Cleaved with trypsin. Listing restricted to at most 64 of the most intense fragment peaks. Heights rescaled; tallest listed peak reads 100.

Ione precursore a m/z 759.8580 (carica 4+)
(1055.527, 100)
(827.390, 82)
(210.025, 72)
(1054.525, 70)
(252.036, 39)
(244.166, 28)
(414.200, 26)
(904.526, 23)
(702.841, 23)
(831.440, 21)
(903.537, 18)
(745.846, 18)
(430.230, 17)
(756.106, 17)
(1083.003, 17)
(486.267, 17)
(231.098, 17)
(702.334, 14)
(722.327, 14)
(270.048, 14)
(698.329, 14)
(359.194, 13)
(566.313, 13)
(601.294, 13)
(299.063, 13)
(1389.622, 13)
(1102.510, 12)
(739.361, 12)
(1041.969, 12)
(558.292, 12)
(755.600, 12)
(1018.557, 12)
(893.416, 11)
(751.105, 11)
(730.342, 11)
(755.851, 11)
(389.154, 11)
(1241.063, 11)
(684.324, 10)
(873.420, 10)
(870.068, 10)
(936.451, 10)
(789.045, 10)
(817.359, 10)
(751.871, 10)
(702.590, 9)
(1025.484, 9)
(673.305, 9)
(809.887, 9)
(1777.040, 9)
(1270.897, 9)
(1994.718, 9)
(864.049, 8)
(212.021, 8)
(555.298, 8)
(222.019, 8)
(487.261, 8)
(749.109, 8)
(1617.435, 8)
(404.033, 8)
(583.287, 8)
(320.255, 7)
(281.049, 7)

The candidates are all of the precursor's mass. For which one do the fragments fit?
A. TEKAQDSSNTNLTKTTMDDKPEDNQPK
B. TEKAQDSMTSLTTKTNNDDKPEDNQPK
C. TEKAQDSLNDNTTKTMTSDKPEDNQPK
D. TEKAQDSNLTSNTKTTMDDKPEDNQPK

C, peptide TEKAQDSLNDNTTKTMTSDKPEDNQPK.

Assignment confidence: 0.99
Identified fragments:
231.098	b2
244.166	y2
359.194	b3
414.200	y7++
430.230	b4
486.267	y4
558.292	b5
583.287	y5-H2O
601.294	y5
702.334	y25++++
702.590	y25++++ iso1
702.841	y25++++ iso2
730.342	y6
745.846	y13++
755.600	parent-NH3++++
755.851	parent-NH3++++ iso1
756.106	parent-NH3++++ iso2
809.887	y14++
827.390	y7
893.416	y24+++
1025.484	y18++
1102.510	b10
1389.622	y12